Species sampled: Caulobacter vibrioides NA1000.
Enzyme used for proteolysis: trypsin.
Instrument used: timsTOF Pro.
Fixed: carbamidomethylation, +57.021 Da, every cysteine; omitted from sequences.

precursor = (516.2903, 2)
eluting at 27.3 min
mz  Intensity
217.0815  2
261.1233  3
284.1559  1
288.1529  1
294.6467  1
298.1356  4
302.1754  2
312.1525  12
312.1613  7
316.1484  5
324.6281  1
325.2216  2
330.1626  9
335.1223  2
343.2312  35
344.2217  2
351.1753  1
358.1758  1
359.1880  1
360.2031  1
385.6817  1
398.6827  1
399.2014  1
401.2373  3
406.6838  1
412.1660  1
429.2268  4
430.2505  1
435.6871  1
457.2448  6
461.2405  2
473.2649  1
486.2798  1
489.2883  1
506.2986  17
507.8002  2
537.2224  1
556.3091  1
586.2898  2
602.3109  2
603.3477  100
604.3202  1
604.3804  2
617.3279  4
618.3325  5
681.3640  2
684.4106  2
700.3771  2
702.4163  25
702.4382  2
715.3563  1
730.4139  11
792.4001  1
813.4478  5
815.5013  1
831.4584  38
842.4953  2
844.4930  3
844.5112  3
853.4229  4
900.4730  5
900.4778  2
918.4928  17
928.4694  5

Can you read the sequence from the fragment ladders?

In neutral form, the 2+ precursor at m/z 516.2903 has a mass of 1030.566 Da.

y series, C-terminal end first, starting from the mass of water plus a proton (19.018):
y? 343.2312: +324.2134 = a gap (residues unknown)
y? 506.2986: +163.0674 = Y
y? 603.3477: +97.0491 = P
y? 702.4163: +99.0686 = V
y? 831.4584: +129.0421 = E
y? 918.4928: +87.0344 = S
The gap from the last y ion to the whole peptide (MH+) is 113.08, which corresponds to L/I

The b ions, taken from the N-terminus, build up from a proton (1.007):
b? 330.1626: +329.1553 = a gap (residues unknown)
b? 429.2268: +99.0642 = V

Putting the steps together: LSEVPY[324.2134 Da]. This is not a full sequence. L is written for L/I.

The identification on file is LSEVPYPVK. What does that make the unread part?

324.2134 = PVK (calculated 324.216)
Whole peptide: calculated 1030.570 Da, measured 1030.566.

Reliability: 99%
What each peak is:
int. SE 217.0815
int. PY 261.1233
y5++ 302.1754
b3-H2O 312.1525
int. SEV 316.1484
y3-H2O 325.2216
b3 330.1626
y3 343.2312
int. PYP 358.1758
a4 401.2373
b4 429.2268
int. VPYP 457.2448
y4 506.2986
y5 603.3477
y6 702.4163
y7-H2O 813.4478
y7 831.4584
y8-H2O 900.4778
y8 918.4928